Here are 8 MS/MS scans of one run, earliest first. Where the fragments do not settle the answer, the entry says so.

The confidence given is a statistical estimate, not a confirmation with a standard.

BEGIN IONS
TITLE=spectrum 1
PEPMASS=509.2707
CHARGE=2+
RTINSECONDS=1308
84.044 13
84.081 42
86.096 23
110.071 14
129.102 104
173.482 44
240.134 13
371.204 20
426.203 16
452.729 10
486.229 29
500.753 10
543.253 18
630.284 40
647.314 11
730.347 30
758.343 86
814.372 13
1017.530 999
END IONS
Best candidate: RVDDGSQKI, fairly high, 90%
Modified residues: none
Precursor mass error: +1.7 ppm
Matched intensity: 85%
From protein: WASH complex subunit 4 (WASHC4, Q2M389)
Protein's organism: Homo sapiens
Fragment assignments:
1017.53  prec
758.34  b(7)
84.08  imm. K-NH3
630.28  b(6)
730.35  a(7)
486.23  b(4)
86.10  imm. L/I
371.20  b(3)
543.25  b(5)
84.04  imm. Q-NH3
500.75  prec-NH3 2+

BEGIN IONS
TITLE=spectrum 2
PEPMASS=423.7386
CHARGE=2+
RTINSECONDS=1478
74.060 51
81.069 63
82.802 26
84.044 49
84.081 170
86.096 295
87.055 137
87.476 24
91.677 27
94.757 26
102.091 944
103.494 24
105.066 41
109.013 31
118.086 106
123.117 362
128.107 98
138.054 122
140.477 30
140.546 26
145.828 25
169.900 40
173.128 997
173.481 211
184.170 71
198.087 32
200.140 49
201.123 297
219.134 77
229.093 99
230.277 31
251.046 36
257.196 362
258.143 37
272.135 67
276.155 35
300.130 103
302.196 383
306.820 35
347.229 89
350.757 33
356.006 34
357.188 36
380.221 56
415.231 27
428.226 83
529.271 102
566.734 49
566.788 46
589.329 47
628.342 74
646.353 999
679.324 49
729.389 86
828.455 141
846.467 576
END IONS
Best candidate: SLGGNAKTV, fairly high, 90%
Modified residues: none
Precursor mass error: +2.3 ppm
Matched intensity: 53%
Fragment assignments:
646.35  y(7)
173.13  a(2)
846.47  prec
201.12  b(2)
86.10  imm. L/I
84.08  imm. K-NH3
87.06  imm. N
118.09  y(1)
300.13  internal GGNA
229.09  internal GGN
347.23  y(3)
729.39  b(8)
219.13  y(2)
628.34  b(7)
380.22  y(8) 2+
74.06  imm. T
589.33  y(6)
258.14  b(3)
415.23  internal NAKT

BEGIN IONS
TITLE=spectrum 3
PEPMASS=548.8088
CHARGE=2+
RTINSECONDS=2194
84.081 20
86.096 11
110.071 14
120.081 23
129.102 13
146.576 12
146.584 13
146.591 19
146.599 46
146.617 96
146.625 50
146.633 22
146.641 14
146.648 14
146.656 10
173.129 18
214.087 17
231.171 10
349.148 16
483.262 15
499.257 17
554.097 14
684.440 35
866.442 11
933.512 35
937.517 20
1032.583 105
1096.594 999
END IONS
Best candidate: none found

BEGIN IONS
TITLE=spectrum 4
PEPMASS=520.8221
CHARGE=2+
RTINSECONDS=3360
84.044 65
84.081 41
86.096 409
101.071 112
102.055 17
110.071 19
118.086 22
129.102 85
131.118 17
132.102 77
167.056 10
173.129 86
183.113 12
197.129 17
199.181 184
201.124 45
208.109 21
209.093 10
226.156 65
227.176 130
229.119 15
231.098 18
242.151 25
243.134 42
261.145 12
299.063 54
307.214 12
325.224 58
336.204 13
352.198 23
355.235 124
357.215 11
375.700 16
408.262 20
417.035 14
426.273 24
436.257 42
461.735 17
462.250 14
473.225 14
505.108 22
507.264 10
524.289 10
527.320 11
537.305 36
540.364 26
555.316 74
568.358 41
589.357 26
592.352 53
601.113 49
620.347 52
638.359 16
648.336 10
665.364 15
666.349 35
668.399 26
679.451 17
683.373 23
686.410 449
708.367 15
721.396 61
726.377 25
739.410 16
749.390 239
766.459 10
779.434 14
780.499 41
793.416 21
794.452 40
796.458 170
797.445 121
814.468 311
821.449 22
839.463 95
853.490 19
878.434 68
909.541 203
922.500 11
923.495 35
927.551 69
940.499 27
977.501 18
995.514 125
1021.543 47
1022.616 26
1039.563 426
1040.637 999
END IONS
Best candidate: ILQPKVTEI, high, 98%
Modified residues: none
Precursor mass error: +1.8 ppm
Matched intensity: 60%
From protein: TBC1 domain family member 22A (TBC1D22A, Q8WUA7)
Protein's organism: Homo sapiens
Fragment assignments:
1040.64  prec
686.41  y(6)
86.10  imm. L/I
814.47  y(7)
909.54  b(8)
199.18  a(2)
796.46  y(7)-H2O
227.18  b(2)
355.24  b(3)
797.45  y(7)-NH3
101.07  imm. Q
132.10  y(1)
555.32  internal PKVTE
927.55  y(8)
84.04  imm. E-H2O
325.22  internal PKV
243.13  y(2)-H2O
780.50  b(7)
84.08  imm. K-NH3
589.36  y(5)
668.40  y(6)-H2O
426.27  internal PKVT
102.06  imm. E
679.45  b(6)
261.15  y(2)

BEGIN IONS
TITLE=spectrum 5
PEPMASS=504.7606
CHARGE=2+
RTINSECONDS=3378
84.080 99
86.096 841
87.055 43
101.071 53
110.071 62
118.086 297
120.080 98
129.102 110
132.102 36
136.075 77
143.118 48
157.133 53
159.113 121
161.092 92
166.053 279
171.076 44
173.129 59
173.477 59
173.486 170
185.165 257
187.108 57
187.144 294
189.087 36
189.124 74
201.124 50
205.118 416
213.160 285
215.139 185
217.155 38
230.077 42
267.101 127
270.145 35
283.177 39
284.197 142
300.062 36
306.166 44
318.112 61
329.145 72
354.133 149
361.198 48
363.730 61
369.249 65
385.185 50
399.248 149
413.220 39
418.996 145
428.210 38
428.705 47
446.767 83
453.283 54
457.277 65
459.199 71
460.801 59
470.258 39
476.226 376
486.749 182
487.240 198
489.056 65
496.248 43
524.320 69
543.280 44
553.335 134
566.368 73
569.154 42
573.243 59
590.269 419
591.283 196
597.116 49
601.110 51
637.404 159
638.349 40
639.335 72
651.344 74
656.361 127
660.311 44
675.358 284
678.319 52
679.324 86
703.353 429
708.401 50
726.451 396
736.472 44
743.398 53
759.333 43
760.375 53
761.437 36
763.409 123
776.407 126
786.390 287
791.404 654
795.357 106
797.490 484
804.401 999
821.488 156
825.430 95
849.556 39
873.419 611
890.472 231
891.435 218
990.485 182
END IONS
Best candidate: RGFDNLTSV, fairly high, 95%
Modified residues: none
Precursor mass error: +3.0 ppm
Matched intensity: 40%
From protein: STE20-related kinase adapter protein beta (STRADB, Q9C0K7)
Protein's organism: Homo sapiens
Fragment assignments:
804.40  b(7)
86.10  imm. L/I
873.42  b(8)-H2O
703.35  b(6)
590.27  b(5)
205.12  y(2)
476.23  b(4)
118.09  y(1)
786.39  b(7)-H2O
675.36  a(6)
891.44  b(8)
776.41  a(7)
120.08  imm. F
459.20  b(4)-NH3
573.24  b(5)-NH3
187.11  y(2)-H2O
361.20  b(3)
306.17  y(3)
496.25  prec-NH3 2+
87.06  imm. N

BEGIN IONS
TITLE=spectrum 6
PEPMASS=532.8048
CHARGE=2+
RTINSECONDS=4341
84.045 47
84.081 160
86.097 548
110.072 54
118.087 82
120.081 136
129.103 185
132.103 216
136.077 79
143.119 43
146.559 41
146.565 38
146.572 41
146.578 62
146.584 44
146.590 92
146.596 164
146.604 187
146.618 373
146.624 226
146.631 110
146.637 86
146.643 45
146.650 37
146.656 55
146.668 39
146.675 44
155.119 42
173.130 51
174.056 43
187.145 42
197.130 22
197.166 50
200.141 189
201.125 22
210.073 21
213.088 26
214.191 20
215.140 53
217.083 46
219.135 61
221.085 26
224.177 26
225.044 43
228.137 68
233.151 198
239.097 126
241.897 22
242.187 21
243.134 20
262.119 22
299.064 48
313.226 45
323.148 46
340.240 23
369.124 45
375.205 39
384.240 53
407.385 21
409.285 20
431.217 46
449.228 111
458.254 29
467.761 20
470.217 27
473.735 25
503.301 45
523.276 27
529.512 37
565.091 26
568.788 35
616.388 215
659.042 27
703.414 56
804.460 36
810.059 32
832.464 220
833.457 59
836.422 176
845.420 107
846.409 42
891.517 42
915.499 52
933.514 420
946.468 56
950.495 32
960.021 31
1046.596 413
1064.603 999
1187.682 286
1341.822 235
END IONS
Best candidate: KAFGVLSETL, fairly high, 95%
Modified residues: none
Precursor mass error: +3.5 ppm
Matched intensity: 43%
From protein: Protein timeless homolog (TIMELESS, Q9UNS1)
Protein's organism: Homo sapiens
Fragment assignments:
1064.60  prec
86.10  imm. L/I
933.51  b(9)
832.46  b(8)
132.10  y(1)
616.39  b(6)
233.15  y(2)
200.14  b(2)
84.08  imm. K-NH3
120.08  imm. F
449.23  y(4)
703.41  b(7)
215.14  y(2)-H2O
915.50  b(9)-H2O
84.05  imm. E-H2O
431.22  y(4)-H2O
503.30  b(5)
375.21  internal AFGV
458.25  b(9)-H2O 2+

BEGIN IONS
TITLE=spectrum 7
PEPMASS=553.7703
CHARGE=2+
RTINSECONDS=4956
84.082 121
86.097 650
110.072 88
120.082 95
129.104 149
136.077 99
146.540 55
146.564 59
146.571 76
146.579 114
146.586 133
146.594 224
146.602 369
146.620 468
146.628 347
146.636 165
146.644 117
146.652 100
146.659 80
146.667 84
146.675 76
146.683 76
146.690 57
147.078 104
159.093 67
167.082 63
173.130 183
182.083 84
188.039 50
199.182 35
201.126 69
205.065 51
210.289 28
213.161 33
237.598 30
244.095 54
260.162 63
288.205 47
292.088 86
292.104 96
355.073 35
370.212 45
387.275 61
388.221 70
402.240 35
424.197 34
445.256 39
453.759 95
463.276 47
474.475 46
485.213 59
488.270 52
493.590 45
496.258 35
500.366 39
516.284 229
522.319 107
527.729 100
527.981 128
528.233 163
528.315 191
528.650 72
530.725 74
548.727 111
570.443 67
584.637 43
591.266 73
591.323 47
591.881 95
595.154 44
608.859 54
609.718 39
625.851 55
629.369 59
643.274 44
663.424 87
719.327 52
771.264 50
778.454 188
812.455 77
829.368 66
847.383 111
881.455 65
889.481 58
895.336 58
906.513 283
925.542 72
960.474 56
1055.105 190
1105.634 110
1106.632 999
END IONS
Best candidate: GM(ox)WSIGAGALGA, fairly high, 85%; another sequence or form, very low, 15%
Modified residues: oxidation on M2
Precursor mass error: +3.1 ppm
Matched intensity: 17%
From protein: Peroxiredoxin-like 2A (PRXL2A, Q9BRX8)
Protein's organism: Homo sapiens
Fragment assignments:
86.10  imm. L/I
516.28  y(7)
847.38  b(9)
147.08  y(2)
591.27  b(5)
388.22  y(5)
159.09  imm. W
829.37  b(9)-H2O
260.16  y(3)
629.37  y(8)
960.47  b(10)
719.33  b(7)
205.07  b(2)

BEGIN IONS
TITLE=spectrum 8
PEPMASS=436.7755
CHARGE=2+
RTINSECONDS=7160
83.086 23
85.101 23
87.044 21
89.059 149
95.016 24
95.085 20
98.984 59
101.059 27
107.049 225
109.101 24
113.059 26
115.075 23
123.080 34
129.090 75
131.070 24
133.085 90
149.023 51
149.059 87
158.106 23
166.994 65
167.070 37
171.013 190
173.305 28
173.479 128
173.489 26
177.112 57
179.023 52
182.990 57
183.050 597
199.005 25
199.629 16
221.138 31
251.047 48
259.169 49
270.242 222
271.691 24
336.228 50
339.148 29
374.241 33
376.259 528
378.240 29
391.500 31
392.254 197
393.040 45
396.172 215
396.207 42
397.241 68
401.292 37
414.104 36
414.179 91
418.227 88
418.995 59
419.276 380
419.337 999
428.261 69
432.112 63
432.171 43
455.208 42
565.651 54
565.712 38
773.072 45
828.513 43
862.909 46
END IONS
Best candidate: no confident match

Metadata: The material is from Homo sapiens. The sample: run type: fraction series; strain: SK-N-MC expressing HLA-A*02:01; material: cells; health: Ewing sarcoma; treatment: untreated; extract: HLA class I peptides (bb7.2 immunoprecipitation); fraction: 9. Undigested sample; no protease applied. These spectra were measured on Orbitrap Fusion.